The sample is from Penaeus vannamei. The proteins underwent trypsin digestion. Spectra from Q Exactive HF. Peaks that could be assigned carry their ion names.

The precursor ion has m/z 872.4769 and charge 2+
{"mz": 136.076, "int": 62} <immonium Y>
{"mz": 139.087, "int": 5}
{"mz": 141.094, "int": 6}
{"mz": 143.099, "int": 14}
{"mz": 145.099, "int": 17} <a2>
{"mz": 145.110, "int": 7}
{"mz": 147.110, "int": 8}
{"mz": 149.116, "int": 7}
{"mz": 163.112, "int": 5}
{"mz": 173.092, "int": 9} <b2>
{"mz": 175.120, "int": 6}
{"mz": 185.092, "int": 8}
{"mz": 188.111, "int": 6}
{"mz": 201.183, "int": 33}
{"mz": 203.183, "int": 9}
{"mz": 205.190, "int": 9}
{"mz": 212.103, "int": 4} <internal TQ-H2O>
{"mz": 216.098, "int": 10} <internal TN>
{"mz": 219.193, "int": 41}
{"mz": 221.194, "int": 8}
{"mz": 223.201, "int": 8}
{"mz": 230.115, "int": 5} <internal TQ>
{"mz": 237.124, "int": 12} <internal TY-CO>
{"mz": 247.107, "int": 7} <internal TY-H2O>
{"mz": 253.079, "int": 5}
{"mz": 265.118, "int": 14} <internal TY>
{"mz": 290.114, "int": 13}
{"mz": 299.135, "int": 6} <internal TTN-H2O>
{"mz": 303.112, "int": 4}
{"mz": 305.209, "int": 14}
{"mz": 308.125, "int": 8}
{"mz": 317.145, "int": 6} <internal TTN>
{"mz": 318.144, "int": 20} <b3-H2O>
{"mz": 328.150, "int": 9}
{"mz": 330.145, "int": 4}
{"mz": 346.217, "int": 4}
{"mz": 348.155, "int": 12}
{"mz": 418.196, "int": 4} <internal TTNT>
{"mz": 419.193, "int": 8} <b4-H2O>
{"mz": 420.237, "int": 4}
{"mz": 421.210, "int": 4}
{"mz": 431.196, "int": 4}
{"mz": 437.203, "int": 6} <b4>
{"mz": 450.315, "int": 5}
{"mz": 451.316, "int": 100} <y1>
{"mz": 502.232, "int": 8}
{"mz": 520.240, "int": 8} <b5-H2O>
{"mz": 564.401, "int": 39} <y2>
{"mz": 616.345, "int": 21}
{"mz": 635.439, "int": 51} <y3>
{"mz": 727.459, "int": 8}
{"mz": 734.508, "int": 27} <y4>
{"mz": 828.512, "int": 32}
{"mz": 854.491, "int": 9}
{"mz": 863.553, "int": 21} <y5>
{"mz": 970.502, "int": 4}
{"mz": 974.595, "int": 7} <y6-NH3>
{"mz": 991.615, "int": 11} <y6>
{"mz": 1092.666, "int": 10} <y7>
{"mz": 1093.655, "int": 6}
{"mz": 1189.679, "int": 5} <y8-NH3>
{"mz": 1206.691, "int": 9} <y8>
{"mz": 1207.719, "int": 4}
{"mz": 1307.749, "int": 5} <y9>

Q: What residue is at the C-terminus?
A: K, lysine.

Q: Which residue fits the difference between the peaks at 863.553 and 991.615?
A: They sit 128.062 apart, and that matches glutamine (Q) (residue mass 128.059).

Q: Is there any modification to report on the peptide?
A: Yes. Modification entry: an iTRAQ 8-plex tag on K13.

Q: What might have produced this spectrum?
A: ATYTTNTQEVALK[iTRAQ8plex], probability 99%

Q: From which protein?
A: Putative basement membrane-specific heparan sulfate proteoglycan core protein isoform X11 (C7M84_005268, A0A3R7SUV3), residues 168 to 180.

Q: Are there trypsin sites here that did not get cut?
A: The peptide contains none.